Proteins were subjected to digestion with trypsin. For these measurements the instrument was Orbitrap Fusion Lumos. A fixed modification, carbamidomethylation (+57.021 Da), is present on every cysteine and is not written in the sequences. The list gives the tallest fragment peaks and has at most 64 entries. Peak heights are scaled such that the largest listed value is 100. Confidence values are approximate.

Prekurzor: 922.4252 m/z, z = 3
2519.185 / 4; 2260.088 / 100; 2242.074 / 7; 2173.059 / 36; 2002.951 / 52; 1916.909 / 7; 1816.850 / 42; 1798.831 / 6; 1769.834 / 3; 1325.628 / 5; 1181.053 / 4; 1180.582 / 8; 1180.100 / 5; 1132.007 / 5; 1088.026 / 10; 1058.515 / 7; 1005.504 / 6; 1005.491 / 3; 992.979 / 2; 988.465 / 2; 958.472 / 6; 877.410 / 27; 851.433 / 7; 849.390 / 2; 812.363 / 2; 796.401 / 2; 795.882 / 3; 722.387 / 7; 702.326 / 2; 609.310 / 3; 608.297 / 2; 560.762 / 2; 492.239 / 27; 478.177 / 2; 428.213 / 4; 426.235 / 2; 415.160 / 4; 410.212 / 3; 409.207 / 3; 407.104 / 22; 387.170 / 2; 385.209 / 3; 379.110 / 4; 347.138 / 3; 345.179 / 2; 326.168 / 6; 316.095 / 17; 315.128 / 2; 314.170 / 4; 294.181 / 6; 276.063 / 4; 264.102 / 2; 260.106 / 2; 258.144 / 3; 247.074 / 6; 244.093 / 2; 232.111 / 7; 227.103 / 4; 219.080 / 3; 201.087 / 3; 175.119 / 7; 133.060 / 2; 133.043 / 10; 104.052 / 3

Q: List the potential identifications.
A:
- MDCVSGLSVPEVLEEDRELDSTER (confident)

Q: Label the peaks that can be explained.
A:
104.052,immonium M
133.043,immonium C(cam)
175.119,y1
219.080,a2
227.103,PE internal
232.111,CV-CO internal
247.074,b2
258.144,SGL internal
260.106,CV internal
276.063,DC internal
326.168,VPE internal
345.179,SGLS internal
347.138,CVS internal
379.110,a3
407.104,b3
492.239,y4
560.762,y9 2+
795.882,y13 2+
849.390,y7
958.472,y16 2+
988.465,y8-NH3
992.979,y17-H2O 2+
1005.491,y8
1058.515,y18 2+
1798.831,y15-H2O
1816.850,y15
2002.951,y17
2173.059,y19
2242.074,y20-H2O
2260.088,y20
2519.185,y22

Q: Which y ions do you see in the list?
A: y1, y4, y7, y8, y9, y13, y15, y16, y17, y18, y19, y20 and y22.

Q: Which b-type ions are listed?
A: b2 and b3.

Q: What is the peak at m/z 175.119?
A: At m/z 175.119 the ion is y1, which denotes the last residue (R), charge 1+.